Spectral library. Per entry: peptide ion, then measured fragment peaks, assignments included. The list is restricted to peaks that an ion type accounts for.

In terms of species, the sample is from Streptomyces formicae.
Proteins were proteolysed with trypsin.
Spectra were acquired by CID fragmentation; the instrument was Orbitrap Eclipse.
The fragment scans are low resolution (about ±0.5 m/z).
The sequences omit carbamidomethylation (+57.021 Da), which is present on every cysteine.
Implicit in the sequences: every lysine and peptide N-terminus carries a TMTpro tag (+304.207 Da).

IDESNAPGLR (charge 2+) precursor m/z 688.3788
390.26	9	a1
418.28	24	b1
425.24	24	y4-17
442.22	23	y4
513.36	9	y5
533.31	80	b2
627.28	8	y6
662.27	42	b3
679.38	37	precursor-18^2
714.39	38	y7
749.46	6	b4
843.44	100	y8
844.44	15	y8 M+1
863.46	20	b5
906.52	8	a6
934.51	68	b6
958.50	62	y9
959.42	5	y9 M+1
1071.52	8	b8-17
1088.52	6	b8
1201.64	21	b9
1202.59	8	b9 M+1
Est. probability: 0.99

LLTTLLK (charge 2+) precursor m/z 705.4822
390.33	19	a1
418.31	75	b1
419.29	7	b1 M+1
451.36	79	y1
452.31	4	y1 M+1
531.40	62	b2
532.38	5	b2 M+1
564.44	68	y2
565.43	5	y2 M+1
604.40	5	a3
614.39	4	b3-18
632.33	44	b3
633.33	6	b3 M+1
677.50	32	y3
678.60	7	y3 M+1
696.56	54	precursor-18^2
715.53	11	b4-18
733.48	23	b4
778.57	44	y4
779.45	4	y4 M+1
818.66	5	a5
828.60	19	b5-18
846.57	59	b5
847.58	9	b5 M+1
879.62	75	y5
880.59	10	y5 M+1
959.68	72	b6
960.62	12	b6 M+1
974.65	4	y6-18
992.69	100	y6
993.68	18	y6 M+1
Est. probability: 0.99

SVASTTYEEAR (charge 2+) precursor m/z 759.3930
392.32	37	b1
514.25	35	y9^2
562.36	36	b3
563.75	38	y10^2
649.35	31	b4
851.51	28	b6
956.35	50	y8
1027.44	73	y9
1126.51	70	y10
1143.65	54	b8
1272.60	100	b9
1343.64	30	b10
Est. probability: 0.99

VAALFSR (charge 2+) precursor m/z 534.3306
245.11	16	y2-17
323.72	29	y6-18^2
392.12	14	y3-17
404.23	42	b1
409.27	6	y3
447.29	7	a2
475.34	15	b2
525.24	100	precursor-18^2
528.43	6	b3-18
546.30	20	b3
593.45	7	y5
659.47	51	b4
664.42	53	y6
806.58	35	b5
893.70	24	b6
Est. probability: 0.99